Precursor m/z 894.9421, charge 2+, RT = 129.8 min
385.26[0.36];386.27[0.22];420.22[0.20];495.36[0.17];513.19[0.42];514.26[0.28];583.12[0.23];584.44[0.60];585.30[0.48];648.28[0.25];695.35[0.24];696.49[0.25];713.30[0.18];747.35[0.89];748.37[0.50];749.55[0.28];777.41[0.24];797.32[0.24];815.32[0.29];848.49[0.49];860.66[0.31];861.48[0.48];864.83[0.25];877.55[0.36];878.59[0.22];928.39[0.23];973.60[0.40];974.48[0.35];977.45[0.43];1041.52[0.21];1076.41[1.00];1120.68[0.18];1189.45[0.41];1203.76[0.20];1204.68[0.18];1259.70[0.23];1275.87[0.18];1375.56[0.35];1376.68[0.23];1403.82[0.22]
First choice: ENGLWIVEAEDIDTGK
Estimated confidence: confident, 99%
Lower-ranked matches: nothing close
Chemical formula: C78H121N19O29 | Precursor mass error: +6.6 ppm | Explained intensity: 34% | Backbone bonds with an ion: 8 of 15 | Source protein: Aerobic glycerol-3-phosphate dehydrogenase (glpD, P13035) | Order not shown by the fragments: E1-L4, D11-I12, D13-K16
Identified fragments:
* 420.22 = y4
* 583.12 = b5-NH3
* 648.28 = y6
* 695.35 = b6-H2O
* 696.49 = b6-NH3
* 713.30 = b6
* 777.41 = y7
* 848.49 = y8
* 977.45 = y9
* 1076.41 = y10
* 1189.45 = y11
* 1375.56 = y12
* 1376.68 = y12 iso1

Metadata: Source species: Escherichia coli. Sample conditions: material: cells. Digestion protease: trypsin. Setup: LTQ Orbitrap Elite, CID. Fragment tolerance: 0.5 m/z.